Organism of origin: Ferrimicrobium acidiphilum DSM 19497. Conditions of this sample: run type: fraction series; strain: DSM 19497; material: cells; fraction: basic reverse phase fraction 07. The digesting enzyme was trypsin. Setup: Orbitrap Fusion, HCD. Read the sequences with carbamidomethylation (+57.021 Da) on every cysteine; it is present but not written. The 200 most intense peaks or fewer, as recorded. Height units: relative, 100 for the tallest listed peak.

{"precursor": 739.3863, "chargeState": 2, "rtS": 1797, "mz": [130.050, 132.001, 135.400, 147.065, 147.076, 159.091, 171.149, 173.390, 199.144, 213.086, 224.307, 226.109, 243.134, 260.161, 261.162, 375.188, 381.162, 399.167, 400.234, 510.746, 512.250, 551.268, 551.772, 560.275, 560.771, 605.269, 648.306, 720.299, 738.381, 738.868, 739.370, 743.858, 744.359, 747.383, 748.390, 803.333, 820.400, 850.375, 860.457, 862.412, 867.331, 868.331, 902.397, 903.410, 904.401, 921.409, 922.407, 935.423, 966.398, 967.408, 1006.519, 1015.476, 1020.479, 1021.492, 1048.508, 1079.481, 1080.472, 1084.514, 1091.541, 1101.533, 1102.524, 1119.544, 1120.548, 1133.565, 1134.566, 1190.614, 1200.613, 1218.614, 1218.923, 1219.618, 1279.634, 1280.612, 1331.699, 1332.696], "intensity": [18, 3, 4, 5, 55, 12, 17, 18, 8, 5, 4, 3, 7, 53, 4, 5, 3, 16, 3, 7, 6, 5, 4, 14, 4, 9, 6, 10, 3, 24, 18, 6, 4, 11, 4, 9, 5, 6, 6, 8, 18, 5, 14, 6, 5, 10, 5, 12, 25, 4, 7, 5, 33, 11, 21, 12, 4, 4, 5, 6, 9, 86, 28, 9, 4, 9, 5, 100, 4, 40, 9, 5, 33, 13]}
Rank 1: VVGTDPNHDIAVLQ (0.99)
Molecular formula: C64H104N18O22 | Calculated monoisotopic mass: 1476.7573 Da | Precursor mass error: +0.5 ppm | Intensity explained: 59% | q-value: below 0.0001 | Source protein: Putative serine protease HtrA (htrA, A0A0D8FYJ5) | Species: Ferrimicrobium acidiphilum | Residues the ladder does not order: G3-H8
Interpreted peaks: y1-17 130.05 | y1 147.08 | a2 171.15 | b2 199.14 | int(DP) 213.09 | y2-17 243.13 | y2 260.16 | y2 13C 261.16 | b11-18(2+) 551.27 | b11-18(2+) 13C 551.77 | b11(2+) 560.28 | int(PNHDIA) 648.31 | b8 820.40 | b9 935.42 | b10 1048.51 | b11-18 1101.53 | b11-17 1102.52 | b11 1119.54 | b11 13C 1120.55 | a12 1190.61 | b12-18 1200.61 | b12 1218.61 | b12 13C 1219.62 | y12 1279.63 | b13 1331.70 | b13 13C 1332.70